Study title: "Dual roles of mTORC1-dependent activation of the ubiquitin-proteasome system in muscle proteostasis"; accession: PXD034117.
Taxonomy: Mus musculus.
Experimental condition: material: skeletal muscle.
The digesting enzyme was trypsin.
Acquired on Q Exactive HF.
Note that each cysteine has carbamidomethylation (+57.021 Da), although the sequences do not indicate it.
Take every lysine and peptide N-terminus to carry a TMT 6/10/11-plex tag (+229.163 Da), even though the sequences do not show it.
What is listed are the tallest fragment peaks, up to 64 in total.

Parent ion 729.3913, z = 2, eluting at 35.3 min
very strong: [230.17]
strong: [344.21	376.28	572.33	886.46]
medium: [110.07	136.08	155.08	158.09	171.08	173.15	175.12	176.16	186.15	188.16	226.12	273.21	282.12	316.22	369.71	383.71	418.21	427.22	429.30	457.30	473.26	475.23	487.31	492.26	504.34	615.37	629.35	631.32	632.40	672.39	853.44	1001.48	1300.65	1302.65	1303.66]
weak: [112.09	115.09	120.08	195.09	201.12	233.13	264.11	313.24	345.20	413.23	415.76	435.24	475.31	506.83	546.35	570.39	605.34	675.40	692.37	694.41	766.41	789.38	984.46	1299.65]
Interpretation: NLN(+0.98)GHSIGPYR
Confidence: near certain, 99%
Modifications: deamidation on N3
Formula: C61[13C]4H101N18[15N]O19
Calculated mass: 1456.7626 Da
Error: +3.8 ppm
Bond coverage: 9 of 10
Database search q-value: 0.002
Protein's organism: Mus musculus
Order not shown by the fragments: P9-Y10
Explained peaks:
y1	175.12
y3	435.24
y4	492.26
y5	605.34
y6	692.37
y8	886.46
y9	1001.48
b1	344.21
b2	457.30
b3	572.33
b4	629.35
b5	766.41
b5 2+	383.71
b6	853.44
b6 2+	427.22
y1-NH3	158.09
y3-NH3	418.21
y4-NH3	475.23
y9-NH3	984.46
a1	316.22
a2	429.30
GP internal	155.08
GH internal	195.09
SI internal	201.12
GHS-H2O internal	264.11
GHS internal	282.12
immonium H	110.07
immonium R-NH3	112.09
immonium Y	136.08
intact tag	230.17